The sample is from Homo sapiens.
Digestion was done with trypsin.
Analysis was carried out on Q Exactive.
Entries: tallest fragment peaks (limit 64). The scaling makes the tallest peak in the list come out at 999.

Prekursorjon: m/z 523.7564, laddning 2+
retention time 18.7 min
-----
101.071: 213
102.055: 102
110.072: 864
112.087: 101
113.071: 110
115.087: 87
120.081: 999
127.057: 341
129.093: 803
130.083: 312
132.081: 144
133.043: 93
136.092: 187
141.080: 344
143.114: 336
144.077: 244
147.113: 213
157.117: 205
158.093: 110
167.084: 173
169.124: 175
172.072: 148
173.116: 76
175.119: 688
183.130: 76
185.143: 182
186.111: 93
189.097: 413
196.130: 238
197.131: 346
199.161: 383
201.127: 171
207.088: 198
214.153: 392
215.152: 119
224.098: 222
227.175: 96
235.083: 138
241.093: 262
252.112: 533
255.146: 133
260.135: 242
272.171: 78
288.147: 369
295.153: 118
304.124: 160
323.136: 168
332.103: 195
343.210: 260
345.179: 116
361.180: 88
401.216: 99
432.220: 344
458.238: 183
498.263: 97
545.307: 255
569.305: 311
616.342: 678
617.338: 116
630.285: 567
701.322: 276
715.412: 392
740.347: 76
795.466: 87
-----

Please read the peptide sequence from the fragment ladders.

From precursor m/z 523.7564 and charge 2+, the neutral mass comes to 1045.498 Da.

Here is the y series, read from the C-terminus and starting from water plus a proton (19.018):
y1 175.119: +156.101 = R
y 361.180: +186.061 = a gap consistent with W, or A + D, or E + G
y 432.220: +71.040 = A
y 545.307: +113.087 = L/I
y 616.342: +71.035 = A
y 715.412: +99.070 = V
From the final y ion to the whole peptide (MH+): 331.09 = an unread stretch

Series: b; read from: N-terminus; start: a proton (1.007):
b1 172.072: +171.065 = N with the terminal +57.02
b2 332.103: +160.031 = C(+57.02)

Combined: [Carbamidomethyl]-NC[Carbamidomethyl]VALA(186.061 Da)R. These steps give only the mass of each gap. Leu and Ile weigh the same, so both are written L.

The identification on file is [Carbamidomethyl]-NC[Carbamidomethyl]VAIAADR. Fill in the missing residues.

186.061 Da is AD, whose residues add up to 186.064.
Whole peptide: calculated 1045.497 Da, measured 1045.498.

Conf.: 0.90
Fragment assignments:
- imm R-NH3, 112.09
- imm C(cam), 133.04
- a1, 144.08
- y1-NH3, 158.09
- b1, 172.07
- y1, 175.12
- b2, 332.10
- y3, 361.18
- y4, 432.22
- y5, 545.31
- y6, 616.34
- y7, 715.41
- b7-NH3, 740.35